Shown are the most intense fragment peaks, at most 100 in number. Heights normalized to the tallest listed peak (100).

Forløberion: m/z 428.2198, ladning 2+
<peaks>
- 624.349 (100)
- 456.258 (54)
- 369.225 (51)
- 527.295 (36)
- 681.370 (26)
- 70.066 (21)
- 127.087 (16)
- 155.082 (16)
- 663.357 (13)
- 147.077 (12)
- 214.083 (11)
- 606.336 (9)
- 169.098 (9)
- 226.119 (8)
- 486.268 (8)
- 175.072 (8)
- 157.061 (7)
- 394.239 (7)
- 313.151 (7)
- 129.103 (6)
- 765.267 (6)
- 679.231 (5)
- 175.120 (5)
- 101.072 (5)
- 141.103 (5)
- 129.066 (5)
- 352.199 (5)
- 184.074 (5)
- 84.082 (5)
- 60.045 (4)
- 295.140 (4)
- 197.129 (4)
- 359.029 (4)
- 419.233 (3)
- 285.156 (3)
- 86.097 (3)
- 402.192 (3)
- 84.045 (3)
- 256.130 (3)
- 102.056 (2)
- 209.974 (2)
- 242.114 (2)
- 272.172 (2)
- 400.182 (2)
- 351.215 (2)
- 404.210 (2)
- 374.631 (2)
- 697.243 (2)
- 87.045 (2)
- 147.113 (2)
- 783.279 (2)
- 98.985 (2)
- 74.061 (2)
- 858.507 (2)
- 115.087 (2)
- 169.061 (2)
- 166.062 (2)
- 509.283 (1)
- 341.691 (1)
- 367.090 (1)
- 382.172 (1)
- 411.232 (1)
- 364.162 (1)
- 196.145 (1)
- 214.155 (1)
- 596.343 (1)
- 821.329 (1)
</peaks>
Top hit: SSGPASPPR, confident, 99%
Mods: none; Theoretical neutral mass: 854.4246 Da; Cleavages seen: 7 of 8; From protein: Histone-lysine N-methyltransferase 2B (KMT2B, Q9UMN6); Residues: 2265-2273; Protein's organism: Homo sapiens; Residues whose order the peaks leave open: none
Peaks accounted for:
624.35	y6
456.26	y4
369.23	y3
527.30	y5
681.37	y7
70.07	imm(P)
127.09	int GP-CO
155.08	int GP
663.36	y7-H2O
147.08	a2
214.08	b3-H2O
606.34	y6-H2O
169.10	int PA
226.12	int GPA
175.07	b2
157.06	b2-H2O
313.15	int SGPA
175.12	y1
141.10	int PA-CO
352.20	y3-NH3
60.05	a1
256.13	int PAS
242.11	int SGP
272.17	y2
400.18	b5
351.22	y3-H2O
509.28	y5-H2O
382.17	b5-H2O

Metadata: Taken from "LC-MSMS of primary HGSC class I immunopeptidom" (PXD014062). The biological source of the sample is Homo sapiens. The sample: material: ovarian tumor tissue; clinical group: high-grade serous ovarian carcinoma; extract: MHC class I immunoprecipitated peptides (W6/32). Digestion protocol: none (no protease). The peptides were measured on Q Exactive HF.